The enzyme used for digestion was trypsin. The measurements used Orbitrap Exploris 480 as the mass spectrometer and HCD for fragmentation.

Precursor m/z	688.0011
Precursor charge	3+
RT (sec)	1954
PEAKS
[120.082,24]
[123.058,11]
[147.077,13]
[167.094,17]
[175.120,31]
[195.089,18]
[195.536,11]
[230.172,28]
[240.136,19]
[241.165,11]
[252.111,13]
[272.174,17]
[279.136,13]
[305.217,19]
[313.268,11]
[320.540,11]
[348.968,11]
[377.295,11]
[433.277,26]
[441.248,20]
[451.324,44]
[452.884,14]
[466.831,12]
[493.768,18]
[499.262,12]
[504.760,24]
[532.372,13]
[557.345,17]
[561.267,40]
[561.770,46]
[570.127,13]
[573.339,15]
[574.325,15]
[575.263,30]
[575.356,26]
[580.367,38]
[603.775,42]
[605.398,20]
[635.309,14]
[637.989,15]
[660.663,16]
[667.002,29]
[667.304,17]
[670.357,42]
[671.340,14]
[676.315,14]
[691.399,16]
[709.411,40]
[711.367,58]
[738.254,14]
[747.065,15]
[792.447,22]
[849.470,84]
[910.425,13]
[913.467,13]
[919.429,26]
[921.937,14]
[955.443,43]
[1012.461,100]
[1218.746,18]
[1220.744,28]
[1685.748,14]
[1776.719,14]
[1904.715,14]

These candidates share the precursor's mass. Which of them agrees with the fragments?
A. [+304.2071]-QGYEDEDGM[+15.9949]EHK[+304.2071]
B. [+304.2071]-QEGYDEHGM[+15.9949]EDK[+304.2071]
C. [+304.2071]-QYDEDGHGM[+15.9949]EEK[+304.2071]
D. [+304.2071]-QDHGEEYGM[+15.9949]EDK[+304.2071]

C

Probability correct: 99%
Fragment matches: {"internal GHG": 252.11, "whole tag": 305.22, "b1": 433.28, "y1": 451.32, "b7(2+)": 575.26, "y2": 580.37, "b8(2+)": 603.78, "y9-H2O(2+)": 667.30, "y9(2+)": 676.32, "y3-H2O": 691.40, "y3": 709.41, "b3": 711.37, "y4-CH4SO": 792.45, "y5-CH4SO": 849.47, "y5": 913.47, "b5": 955.44, "b6": 1012.46}